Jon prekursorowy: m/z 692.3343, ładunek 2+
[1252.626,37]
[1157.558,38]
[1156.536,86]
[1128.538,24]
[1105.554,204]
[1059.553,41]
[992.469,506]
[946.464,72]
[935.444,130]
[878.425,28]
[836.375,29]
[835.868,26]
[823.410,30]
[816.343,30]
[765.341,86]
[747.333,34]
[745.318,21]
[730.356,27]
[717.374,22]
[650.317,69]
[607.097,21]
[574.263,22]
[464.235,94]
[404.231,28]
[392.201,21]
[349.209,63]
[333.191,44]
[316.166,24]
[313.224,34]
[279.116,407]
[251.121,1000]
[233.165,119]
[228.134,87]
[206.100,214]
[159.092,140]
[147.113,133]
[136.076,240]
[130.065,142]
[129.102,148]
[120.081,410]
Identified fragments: 147.113 y1+ +K, 349.209 y3+ +TT, 464.235 y4+ +D, 650.317 y5+ +W, 765.341 y6+ +S(fo), 878.425 y7+ +L, 935.444 y8+ +G, 992.469 y9+ +G, 1105.554 y10+ +I, 1252.626 y11+ +F, 279.116 b2+ +MF, 392.201 b3+ +I, 129.102 y1-H2O+, 747.333 y6-H2O+, 251.121 a2+, 228.134 internal-IGG, 120.081 imm. F, 159.092 imm. W
Shortlist:
  MFIGGLS(fo)WDTTK: good
PTMs: formylation on S7
Elemental formula: C63H94N14O19S
Monoisotopic mass: 1382.6540 Da
Precursor mass error: +0.0 ppm
Bonds covered: 10 of 11
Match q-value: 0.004
From protein: Heterogeneous nuclear ribonucleoprotein D0 (HNRNPD, Q14103)
Taxon: Homo sapiens
Precursor neutral mass: 1382.654 Da

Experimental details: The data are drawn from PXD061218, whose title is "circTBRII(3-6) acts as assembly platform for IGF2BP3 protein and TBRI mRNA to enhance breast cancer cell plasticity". Organism of origin: Homo sapiens. Sample conditions: strain: MDA-MB-231; material: cell lysate; extract: RNA pull-down with biotinylated antisense probe, on-bead tryptic digest. enzyme=trypsin. Instrument: Orbitrap Exploris 480 (fragmentation by HCD).